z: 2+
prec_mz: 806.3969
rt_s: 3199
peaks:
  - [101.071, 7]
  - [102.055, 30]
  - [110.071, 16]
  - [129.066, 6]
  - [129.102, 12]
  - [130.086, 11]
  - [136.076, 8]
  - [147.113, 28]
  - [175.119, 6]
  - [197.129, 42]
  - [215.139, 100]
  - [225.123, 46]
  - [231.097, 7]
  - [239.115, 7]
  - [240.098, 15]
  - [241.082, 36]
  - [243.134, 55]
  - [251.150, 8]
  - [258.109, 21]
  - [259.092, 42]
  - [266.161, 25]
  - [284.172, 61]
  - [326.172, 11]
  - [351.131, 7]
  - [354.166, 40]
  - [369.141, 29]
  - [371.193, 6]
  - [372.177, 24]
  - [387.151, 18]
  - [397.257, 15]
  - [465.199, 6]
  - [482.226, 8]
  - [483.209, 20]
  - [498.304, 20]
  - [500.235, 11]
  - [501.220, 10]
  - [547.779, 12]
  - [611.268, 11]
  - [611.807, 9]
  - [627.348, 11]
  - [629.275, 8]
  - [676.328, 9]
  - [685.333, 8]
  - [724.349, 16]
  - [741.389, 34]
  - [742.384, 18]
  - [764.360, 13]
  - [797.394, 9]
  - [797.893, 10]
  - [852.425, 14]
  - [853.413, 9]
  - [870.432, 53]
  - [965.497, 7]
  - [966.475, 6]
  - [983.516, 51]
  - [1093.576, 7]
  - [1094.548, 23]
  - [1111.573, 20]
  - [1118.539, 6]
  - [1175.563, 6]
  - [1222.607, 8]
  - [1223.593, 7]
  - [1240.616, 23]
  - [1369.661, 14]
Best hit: ELEEQLENETLHK
Confidence: confident, 99%
Chemical formula: C68H110N18O27
Protein: Shootin-1 (SHTN1, A0MZ66)
Location: 289-301
Protein's organism: Homo sapiens
Measured neutral mass: 1610.779 Da
Order not shown by the fragments: E1-L2
Ions assigned:
* 147.113 = y1+
* 284.172 = y2+
* 397.257 = y3+
* 498.304 = y4+
* 627.348 = y5+
* 741.389 = y6+
* 870.432 = y7+
* 983.516 = y8+
* 1111.573 = y9+
* 1240.616 = y10+
* 1369.661 = y11+
* 685.333 = y11++
* 243.134 = b2+
* 372.177 = b3+
* 501.220 = b4+
* 629.275 = b5+
* 129.102 = y1-H2O+
* 130.086 = y1-NH3+
* 266.161 = y2-H2O+
* 852.425 = y7-H2O+
* 853.413 = y7-NH3+
* 965.497 = y8-H2O+
* 1094.548 = y9-NH3+
* 547.779 = y9-NH3++
* 1222.607 = y10-H2O+
* 1223.593 = y10-NH3+
* 611.807 = y10-H2O++
* 676.328 = y11-H2O++
* 225.123 = b2-H2O+
* 354.166 = b3-H2O+
* 483.209 = b4-H2O+
* 611.268 = b5-H2O+
* 724.349 = b6-H2O+
* 102.055 = a1+
* 215.139 = a2+
* 797.394 = parent-H2O++
* 231.097 = internal-ET
* 240.098 = internal-EQ-H2O
* 241.082 = internal-EE-H2O
* 251.150 = internal-LH
* 258.109 = internal-EQ
* 259.092 = internal-EE
* 369.141 = internal-EEQ-H2O
* 371.193 = internal-EQL
* 387.151 = internal-EEQ
* 500.235 = internal-LEEQ
* 101.071 = Imm-Q
* 110.071 = Imm-H
* 797.893 = parent-H2O++ M+1

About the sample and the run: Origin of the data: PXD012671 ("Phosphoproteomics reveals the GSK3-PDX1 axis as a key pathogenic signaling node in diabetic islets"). Species listed for the study: Homo sapiens and Mus musculus. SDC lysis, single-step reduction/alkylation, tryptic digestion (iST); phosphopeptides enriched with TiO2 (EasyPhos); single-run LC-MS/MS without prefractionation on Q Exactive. Digestion was done with trypsin. Mass spectrometer: Q Exactive. Fragmentation method: HCD.